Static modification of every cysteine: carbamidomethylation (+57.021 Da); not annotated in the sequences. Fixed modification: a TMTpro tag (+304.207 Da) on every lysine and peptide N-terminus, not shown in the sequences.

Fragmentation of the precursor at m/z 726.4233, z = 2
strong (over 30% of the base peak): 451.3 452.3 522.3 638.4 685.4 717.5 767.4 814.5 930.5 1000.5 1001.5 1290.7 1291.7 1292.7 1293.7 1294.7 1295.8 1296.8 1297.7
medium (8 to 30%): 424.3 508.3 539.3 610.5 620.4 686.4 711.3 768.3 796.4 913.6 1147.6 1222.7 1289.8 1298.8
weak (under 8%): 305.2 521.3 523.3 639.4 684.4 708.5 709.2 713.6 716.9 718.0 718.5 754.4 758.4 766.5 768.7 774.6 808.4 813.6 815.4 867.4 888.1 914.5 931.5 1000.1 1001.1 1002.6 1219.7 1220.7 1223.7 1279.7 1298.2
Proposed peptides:
- FSVEYAK (confidence 0.99)
Formula: C56[13C]14H108N10[15N]4O18
Mass error: +0.2 ppm
Bonds covered: 6 of 6
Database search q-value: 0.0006
Fragment assignments:
y1: 451.3
y2: 522.3
y3: 685.4
y4: 814.5
y5: 913.6
y6: 1000.5
b1: 452.3
b2: 539.3
b3: 638.4
b4: 767.4
b5: 930.5
y4-H2O: 796.4
b2-H2O: 521.3
b3-H2O: 620.4
a1: 424.3
a3: 610.5
parent-H2O²⁺: 717.5
y2 13C: 523.3
b3 13C: 639.4
y3 13C: 686.4
b4 13C: 768.3
y4 13C: 815.4
y5 13C: 914.5
b5 13C: 931.5

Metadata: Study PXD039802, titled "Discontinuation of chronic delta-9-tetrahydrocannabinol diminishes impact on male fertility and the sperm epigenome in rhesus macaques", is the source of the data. Species sampled: Macaca mulatta. Experimental condition: run type: fraction series; material: seminal fluid; mixed conditions: pre-THC, moderate THC, heavy THC and post-discontinuation samples plus pooled reference. Digestion protease: trypsin. MS/MS acquired on Orbitrap Fusion. Fragments were measured at unit resolution, so match them within 0.5 m/z.